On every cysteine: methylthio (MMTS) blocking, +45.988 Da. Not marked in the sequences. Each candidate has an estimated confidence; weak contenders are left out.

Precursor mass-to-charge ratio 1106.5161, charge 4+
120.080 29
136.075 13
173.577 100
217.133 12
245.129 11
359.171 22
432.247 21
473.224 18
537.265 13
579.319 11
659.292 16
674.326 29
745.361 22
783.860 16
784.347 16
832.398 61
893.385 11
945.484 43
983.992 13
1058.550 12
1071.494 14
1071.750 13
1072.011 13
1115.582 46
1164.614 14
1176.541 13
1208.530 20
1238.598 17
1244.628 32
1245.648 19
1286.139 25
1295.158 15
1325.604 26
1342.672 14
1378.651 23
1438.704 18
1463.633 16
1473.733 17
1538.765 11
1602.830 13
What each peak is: y4 = 537.265 | y5 +H = 674.326 | y6 +A = 745.361 | y7 +S = 832.398 | y8 +I = 945.484 | y9 +L = 1058.550 | y10 +G = 1115.582 | y11 +E = 1244.628 | y17(2+) = 983.992 | y22-NH3(2+) = 1286.139 | b7-NH3 = 784.347 | internal PFN = 359.171 | internal TIEE = 473.224 | internal PFNNW = 659.292 | imm(F) = 120.080
Best hit: AAPFNNWMESAMEDLQDM[Oxidation]FIVHTIEEIEGLISAHDQFK - 0.20; else AAPFNNWMESAM[Oxidation]EDLQDMFIVHTIEEIEGLISAHDQFK - 0.20; else AAPFNNWM[Oxidation]ESAMEDLQDMFIVHTIEEIEGLISAHDQFK - 0.15
Same sequence; the site is what is uncertain.
Observed mass: 4422.035 Da

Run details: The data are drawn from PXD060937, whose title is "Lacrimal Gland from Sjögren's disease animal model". Source organism: Mus musculus. Experimental condition: material: lacrimal gland; strain: NOR/LtJ (NOD-derived); health: Sjögren's disease model (dry eye); time: 38 weeks of age; extract: urea lysate, S-Trap tryptic digest. Digestion was done with trypsin. Run on Orbitrap Fusion ETD, fragmented with HCD.